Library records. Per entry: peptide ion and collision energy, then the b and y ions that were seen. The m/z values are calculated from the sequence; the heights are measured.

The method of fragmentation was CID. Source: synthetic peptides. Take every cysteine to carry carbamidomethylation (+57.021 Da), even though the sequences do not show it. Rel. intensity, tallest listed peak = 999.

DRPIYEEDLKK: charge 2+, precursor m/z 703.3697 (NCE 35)
- 272.1353 | 40 <b2>
- 275.2078 | 30 <y2>
- 388.2918 | 150 <y3>
- 452.2140 | 20 <b7²⁺>
- 482.2722 | 20 <b4>
- 503.3188 | 80 <y4>
- 519.2793 | 10 <y8²⁺>
- 566.2695 | 30 <b9²⁺>
- 567.8057 | 30 <y9²⁺>
- 630.3170 | 40 <b10²⁺>
- 632.3614 | 70 <y5>
- 645.3355 | 30 <b5>
- 645.8563 | 999 <y10²⁺>
- 774.3781 | 80 <b6>
- 903.4207 | 170 <b7>
- 924.4673 | 20 <y7>
- 1018.4476 | 490 <b8>
- 1131.5317 | 400 <b9>
- 1134.6041 | 150 <y9>
- 1259.6266 | 240 <b10>

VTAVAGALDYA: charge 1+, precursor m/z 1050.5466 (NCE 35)
- 442.2660 | 10 <b5>
- 481.2293 | 10 <y4>
- 499.2875 | 20 <b6>
- 552.2664 | 60 <y5>
- 570.3246 | 130 <b7>
- 609.2878 | 50 <y6>
- 680.3250 | 140 <y7>
- 683.4086 | 200 <b8>
- 779.3934 | 40 <y8>
- 798.4356 | 350 <b9>
- 850.4305 | 40 <y9>
- 961.4989 | 999 <b10>

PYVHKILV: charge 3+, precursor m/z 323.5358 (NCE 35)
- 118.0863 | 230 <y1>
- 231.1703 | 40 <y2>
- 236.6783 | 10 <y4²⁺>
- 249.1290 | 270 <b4²⁺>
- 261.1234 | 110 <b2>
- 305.2078 | 80 <y5²⁺>
- 313.1765 | 100 <b5²⁺>
- 354.7420 | 190 <y6²⁺>
- 360.1918 | 100 <b3>
- 369.7185 | 360 <b6²⁺>
- 426.2605 | 999 <b7²⁺>
- 436.2737 | 739 <y7²⁺>
- 472.3493 | 180 <y4>
- 497.2507 | 40 <b4>
- 609.4083 | 70 <y5>
- 625.3456 | 30 <b5>

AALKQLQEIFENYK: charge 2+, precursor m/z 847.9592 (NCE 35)
- 256.1656 | 60 <b3>
- 310.1761 | 20 <y2>
- 384.2605 | 170 <b4>
- 424.2191 | 60 <y3>
- 441.7558 | 10 <b8²⁺>
- 471.7320 | 20 <y7²⁺>
- 498.2979 | 70 <b9²⁺>
- 512.3191 | 20 <b5>
- 535.7613 | 120 <y8²⁺>
- 553.2617 | 130 <y4>
- 571.8320 | 10 <b10²⁺>
- 592.3033 | 10 <y9²⁺>
- 625.4032 | 130 <b6>
- 636.3533 | 10 <b11²⁺>
- 656.3326 | 120 <y10²⁺>
- 693.3748 | 20 <b12²⁺>
- 700.3301 | 20 <y5>
- 720.3801 | 230 <y11²⁺>
- 774.9065 | 40 <b13²⁺>
- 776.9221 | 999 <y12²⁺>
- 812.4407 | 220 <y13²⁺>
- 813.4141 | 70 <y6>
- 942.4567 | 330 <y7>
- 1070.5153 | 769 <y8>
- 1142.6569 | 20 <b10>
- 1183.5994 | 50 <y9>
- 1311.6580 | 659 <y10>
- 1439.7529 | 130 <y11>
- 1548.8057 | 20 <b13>
- 1552.8369 | 20 <y12>